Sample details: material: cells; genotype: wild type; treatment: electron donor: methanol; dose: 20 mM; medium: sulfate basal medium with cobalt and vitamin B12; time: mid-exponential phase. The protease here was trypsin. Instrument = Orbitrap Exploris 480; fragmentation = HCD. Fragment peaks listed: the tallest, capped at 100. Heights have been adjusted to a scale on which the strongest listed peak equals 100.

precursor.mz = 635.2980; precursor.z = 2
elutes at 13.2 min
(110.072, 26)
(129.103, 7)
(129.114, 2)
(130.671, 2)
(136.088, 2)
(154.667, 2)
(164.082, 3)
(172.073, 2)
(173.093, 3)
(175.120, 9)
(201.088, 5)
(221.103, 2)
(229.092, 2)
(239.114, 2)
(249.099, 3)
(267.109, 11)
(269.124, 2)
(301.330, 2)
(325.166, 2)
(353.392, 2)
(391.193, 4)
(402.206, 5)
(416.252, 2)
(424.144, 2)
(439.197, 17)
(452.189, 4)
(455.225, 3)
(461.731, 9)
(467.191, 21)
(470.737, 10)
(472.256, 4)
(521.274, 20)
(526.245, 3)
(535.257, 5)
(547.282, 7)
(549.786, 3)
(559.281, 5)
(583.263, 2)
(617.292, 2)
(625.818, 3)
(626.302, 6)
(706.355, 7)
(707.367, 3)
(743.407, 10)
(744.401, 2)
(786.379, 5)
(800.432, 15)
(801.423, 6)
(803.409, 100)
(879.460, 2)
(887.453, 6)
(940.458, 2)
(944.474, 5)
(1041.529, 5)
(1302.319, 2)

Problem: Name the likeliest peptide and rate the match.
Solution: AEEHPFSPAER (confidence 99%)

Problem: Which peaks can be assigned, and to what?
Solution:
110.072 immonium H
129.114 immonium R
173.093 a_2
175.120 y_1
201.088 b_2
239.114 int EH-CO
249.099 int EH-H2O
267.109 int EH
402.206 y_7²⁺
439.197 b_8-H2O²⁺
455.225 y_4-NH3
461.731 y_8-H2O²⁺
467.191 b_4
470.737 y_8²⁺
472.256 y_4
526.245 y_9-H2O²⁺
535.257 y_9²⁺
559.281 y_5
626.302 precursor-H2O²⁺
706.355 y_6
786.379 y_7-NH3
803.409 y_7
940.458 y_8

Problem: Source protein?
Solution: Transferase (C3Y92_04720, A0A4V0YQK1, Solidesulfovibrio carbinolicus), residues 55 to 65.

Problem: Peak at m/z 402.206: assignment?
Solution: The annotation at m/z 402.206 is y_7²⁺, which stands for the last 7 residues (PFSPAER), charge 2+.

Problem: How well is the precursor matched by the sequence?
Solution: Calculated m/z: 635.2966; error: +2.3 ppm.